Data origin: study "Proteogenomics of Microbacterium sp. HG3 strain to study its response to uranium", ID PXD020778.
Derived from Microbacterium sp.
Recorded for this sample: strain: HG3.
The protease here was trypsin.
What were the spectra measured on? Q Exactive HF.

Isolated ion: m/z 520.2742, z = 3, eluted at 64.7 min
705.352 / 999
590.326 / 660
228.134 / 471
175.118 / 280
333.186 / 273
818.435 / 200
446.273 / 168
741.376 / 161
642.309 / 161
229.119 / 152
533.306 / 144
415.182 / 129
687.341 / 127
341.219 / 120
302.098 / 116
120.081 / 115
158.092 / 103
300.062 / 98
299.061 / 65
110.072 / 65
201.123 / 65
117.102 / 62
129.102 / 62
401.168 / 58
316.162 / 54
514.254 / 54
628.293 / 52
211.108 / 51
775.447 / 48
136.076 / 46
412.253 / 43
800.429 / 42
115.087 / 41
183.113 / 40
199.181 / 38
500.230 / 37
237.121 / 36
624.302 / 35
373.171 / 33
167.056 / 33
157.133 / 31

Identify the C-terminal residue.
Arginine (R).

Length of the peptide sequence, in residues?
Length: 15 residues.

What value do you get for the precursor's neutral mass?
Neutral mass: 1557.801 Da; formula: (m/z − 1.00728) × 3.

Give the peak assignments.
ion	m/z
y1	175.12
y3	333.19
y4	446.27
y5	533.31
y6	590.33
y7	705.35
y8	818.44
b2	228.13
b3	341.22
b4	412.25
b6	642.31
b7	741.38
y1-17	158.09
y3-17	316.16
y7-18	687.34
y8-18	800.43
b2-17	211.11
b6-18	624.30
internal SI-18	183.11
internal SI	201.12
internal ID	229.12
internal ADD	302.10
internal IDGS	373.17
internal ADDV	401.17
internal IADD	415.18

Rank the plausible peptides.
VQIADDVIDGSISAR
How sure: almost certain
Competing matches: none